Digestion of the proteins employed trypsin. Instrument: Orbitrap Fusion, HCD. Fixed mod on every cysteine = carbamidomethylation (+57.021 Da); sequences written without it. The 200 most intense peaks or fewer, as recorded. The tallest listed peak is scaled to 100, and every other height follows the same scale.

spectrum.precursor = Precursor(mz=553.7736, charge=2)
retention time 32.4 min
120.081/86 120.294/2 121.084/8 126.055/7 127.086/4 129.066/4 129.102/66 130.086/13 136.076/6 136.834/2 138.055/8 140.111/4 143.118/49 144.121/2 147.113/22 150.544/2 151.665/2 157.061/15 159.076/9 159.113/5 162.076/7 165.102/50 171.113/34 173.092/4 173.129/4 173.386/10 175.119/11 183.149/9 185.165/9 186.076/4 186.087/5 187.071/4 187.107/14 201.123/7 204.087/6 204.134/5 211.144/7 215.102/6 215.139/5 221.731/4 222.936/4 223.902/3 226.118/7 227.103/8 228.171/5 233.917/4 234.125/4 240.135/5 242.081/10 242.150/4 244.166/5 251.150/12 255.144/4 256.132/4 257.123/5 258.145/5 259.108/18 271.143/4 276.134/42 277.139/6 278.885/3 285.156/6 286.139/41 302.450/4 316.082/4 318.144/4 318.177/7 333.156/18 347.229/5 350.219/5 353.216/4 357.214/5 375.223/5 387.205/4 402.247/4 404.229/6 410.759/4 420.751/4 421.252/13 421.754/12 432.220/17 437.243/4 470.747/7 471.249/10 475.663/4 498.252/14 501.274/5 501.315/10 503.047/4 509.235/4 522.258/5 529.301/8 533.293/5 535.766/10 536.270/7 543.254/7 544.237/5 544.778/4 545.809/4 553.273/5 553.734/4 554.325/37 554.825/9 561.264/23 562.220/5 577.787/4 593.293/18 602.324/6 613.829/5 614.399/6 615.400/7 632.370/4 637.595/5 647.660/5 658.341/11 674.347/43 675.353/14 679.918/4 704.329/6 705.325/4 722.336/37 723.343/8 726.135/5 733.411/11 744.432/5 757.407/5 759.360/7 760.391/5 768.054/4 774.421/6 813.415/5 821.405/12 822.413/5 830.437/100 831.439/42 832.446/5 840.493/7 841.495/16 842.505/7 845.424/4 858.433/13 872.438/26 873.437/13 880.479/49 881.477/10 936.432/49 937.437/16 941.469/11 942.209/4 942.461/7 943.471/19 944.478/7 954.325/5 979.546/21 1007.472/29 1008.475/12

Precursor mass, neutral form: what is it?
(m/z − 1.00728) × 2 = 1105.533 Da.

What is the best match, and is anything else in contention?
VADVEAM[+15.9949]VEK
Posterior probability: 0.99

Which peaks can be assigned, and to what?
{"129.102": "y1-H2O", "130.086": "y1-NH3", "143.118": "a2", "144.121": "a2 isotope", "147.113": "y1", "171.113": "b2", "258.145": "a3", "286.139": "b3", "357.214": "y3-H2O", "375.223": "y3", "522.258": "y4", "593.293": "y5", "658.341": "y6-CH4SO", "704.329": "y6-H2O", "722.336": "y6", "723.343": "y6 isotope", "757.407": "y7-CH4SO", "821.405": "y7", "822.413": "y7 isotope", "872.438": "y8-CH4SO", "873.437": "y8-CH4SO isotope", "936.432": "y8", "937.437": "y8 isotope", "943.471": "y9-CH4SO", "944.478": "y9-CH4SO isotope", "1007.472": "y9", "1008.475": "y9 isotope"}